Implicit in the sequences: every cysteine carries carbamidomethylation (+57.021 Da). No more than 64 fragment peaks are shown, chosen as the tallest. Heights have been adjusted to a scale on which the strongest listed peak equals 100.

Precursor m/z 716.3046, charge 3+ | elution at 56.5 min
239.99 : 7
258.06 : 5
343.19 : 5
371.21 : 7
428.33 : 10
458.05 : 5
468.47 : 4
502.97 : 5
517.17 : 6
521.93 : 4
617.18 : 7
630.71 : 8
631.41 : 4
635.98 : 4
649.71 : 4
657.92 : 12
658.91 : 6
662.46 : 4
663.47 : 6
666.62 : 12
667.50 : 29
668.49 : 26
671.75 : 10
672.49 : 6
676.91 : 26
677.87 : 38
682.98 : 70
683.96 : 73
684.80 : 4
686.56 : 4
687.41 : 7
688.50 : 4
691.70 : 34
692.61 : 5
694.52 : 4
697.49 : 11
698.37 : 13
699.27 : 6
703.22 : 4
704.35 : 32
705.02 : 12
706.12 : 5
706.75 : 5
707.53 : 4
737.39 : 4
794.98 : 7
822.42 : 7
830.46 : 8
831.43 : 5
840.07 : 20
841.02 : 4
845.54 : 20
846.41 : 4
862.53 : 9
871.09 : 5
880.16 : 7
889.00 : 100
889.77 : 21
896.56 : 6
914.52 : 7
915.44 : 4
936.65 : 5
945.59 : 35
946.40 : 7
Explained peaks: y7^2+ (428.33); y12^2+ (737.39); y13^2+ (794.98); y14^2+ (845.54); y15^2+ (889.00); y16^2+ (945.59); y16^3+ (630.71); y18^3+ (697.49); b4 (371.21); y15-H3PO4^2+ (840.07); y16-H3PO4^2+ (896.56); b10-H3PO4 (914.52); parent-H3PO4^3+ (683.96); b10-H3PO4 iso1 (915.44)
Candidate peptides:
#1 GSLISTDS(+79.97)GNS(+79.97)LPDRNPEK | 50%
#2 GSLIST(+79.97)DSGNS(+79.97)LPDRNPEK | 30%
#3 GSLIST(+79.97)DS(+79.97)GNSLPDRNPEK | 10%
The site of the modification is ambiguous.
Taxon: Mus musculus; Measured neutral mass: 2145.892 Da

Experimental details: Taxon: Mus musculus. Sample details: material: hippocampus; time: 9 months of age; extract: TiO2-enriched phosphopeptides. The protein sample was treated with trypsin for digestion. Acquired on LTQ Orbitrap Elite with CID. Expect fragment mass errors of up to 0.5 m/z.